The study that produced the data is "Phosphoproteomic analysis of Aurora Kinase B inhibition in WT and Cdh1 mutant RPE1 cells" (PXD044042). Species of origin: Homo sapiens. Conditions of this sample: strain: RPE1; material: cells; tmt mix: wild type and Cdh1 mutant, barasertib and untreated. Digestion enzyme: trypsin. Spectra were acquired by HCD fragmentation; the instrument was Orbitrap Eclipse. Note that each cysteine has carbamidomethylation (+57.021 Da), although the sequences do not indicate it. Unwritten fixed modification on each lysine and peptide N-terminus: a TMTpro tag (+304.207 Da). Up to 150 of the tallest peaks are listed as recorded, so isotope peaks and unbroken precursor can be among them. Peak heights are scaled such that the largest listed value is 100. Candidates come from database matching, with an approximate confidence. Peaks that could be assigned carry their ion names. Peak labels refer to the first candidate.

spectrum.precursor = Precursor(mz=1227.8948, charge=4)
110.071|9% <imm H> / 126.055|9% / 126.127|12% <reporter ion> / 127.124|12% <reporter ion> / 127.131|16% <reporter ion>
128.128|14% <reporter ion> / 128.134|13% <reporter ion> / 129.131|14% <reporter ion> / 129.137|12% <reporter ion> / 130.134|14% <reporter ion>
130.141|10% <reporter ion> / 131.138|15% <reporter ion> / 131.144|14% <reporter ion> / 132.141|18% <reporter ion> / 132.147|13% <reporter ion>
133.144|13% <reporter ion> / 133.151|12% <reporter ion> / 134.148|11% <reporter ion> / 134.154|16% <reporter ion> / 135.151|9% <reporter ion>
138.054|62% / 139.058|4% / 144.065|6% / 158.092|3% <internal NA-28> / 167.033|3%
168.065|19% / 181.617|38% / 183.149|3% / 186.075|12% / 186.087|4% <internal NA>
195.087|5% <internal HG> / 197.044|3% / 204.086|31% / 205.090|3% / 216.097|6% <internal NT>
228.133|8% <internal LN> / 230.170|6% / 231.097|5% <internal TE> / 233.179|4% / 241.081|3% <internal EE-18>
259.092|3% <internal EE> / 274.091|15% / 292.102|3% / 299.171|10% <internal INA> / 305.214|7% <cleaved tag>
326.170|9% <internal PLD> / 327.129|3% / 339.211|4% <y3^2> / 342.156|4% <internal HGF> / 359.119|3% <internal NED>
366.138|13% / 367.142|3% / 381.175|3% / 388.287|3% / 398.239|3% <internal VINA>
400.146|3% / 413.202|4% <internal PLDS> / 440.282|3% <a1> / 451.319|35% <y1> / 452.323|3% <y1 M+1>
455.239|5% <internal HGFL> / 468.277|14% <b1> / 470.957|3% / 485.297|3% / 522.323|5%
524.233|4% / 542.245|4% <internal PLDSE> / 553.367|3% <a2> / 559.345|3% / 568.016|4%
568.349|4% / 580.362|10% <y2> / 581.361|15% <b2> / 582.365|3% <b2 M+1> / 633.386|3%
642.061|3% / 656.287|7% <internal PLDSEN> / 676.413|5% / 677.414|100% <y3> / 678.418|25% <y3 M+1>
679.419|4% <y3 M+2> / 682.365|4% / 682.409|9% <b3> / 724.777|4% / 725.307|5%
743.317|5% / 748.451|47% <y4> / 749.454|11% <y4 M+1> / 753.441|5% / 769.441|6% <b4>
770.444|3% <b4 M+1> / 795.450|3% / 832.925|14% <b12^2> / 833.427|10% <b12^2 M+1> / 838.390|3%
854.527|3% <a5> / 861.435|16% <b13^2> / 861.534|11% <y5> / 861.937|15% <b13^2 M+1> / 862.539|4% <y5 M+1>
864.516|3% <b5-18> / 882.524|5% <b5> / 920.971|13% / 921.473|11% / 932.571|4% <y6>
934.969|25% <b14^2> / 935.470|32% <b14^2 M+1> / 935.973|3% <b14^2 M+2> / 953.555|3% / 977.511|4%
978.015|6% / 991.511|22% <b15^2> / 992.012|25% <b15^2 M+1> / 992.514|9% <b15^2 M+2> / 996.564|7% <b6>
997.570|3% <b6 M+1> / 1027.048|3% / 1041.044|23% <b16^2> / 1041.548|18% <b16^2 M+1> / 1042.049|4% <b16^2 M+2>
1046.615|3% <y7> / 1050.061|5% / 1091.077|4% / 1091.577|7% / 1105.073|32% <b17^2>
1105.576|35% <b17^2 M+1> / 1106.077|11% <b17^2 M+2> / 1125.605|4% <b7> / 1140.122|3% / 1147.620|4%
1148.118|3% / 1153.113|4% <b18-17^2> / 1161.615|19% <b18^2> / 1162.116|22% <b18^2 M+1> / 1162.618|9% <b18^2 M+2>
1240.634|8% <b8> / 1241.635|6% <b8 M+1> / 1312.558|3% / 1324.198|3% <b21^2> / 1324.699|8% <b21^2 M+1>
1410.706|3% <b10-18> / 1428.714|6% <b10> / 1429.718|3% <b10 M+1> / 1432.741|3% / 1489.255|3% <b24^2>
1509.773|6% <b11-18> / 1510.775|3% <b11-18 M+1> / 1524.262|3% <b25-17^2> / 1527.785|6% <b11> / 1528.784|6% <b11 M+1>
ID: YITSLNEDSTVHGFLVQLPLDSENSINTEEVINAIAPEK
How sure: very strong
Close rivals: none close
Mods: only the fixed ones | Molecular formula: C205[13C]14H349N49[15N]4O73 | Monoisotopic mass: 4907.5577 Da | Matched intensity: 74% | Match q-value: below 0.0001 | Stretches of unproven order: S9-T10, P19-D21, S22-N24, S25-I32